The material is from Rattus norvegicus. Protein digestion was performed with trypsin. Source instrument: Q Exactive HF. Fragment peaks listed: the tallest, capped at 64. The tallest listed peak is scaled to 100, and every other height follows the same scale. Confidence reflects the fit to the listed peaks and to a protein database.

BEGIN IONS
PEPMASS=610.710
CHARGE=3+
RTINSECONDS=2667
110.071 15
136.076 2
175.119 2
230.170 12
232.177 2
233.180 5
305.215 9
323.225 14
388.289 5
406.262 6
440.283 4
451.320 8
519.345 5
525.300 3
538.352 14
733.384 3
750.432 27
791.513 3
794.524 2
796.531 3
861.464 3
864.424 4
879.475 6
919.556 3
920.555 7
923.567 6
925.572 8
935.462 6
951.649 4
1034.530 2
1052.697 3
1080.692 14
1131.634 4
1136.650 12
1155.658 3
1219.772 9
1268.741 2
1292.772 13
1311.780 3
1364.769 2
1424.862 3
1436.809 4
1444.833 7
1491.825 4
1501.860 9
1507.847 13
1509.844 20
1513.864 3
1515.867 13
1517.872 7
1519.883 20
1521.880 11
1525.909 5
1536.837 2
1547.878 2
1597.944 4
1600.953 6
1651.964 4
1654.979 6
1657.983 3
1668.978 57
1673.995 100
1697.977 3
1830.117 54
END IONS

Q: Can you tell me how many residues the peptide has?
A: Its length is 8 residues.

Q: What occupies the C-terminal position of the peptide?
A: Lysine, K.

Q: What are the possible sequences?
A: {"[TMTpro]-TLK[TMTpro]EPN[Deamidated]SK[TMTpro]": "98%"}

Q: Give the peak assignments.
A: intact tag (305.215), b1 (406.262), y1 (451.320), b2 (519.345), y2 (538.352), y4 (750.432), y5-18 (861.464), y5 (879.475), b3 (951.649), a4 (1052.697), b4 (1080.692), b6 (1292.772), y6 (1311.780), y7 (1424.862), precursor (1830.117)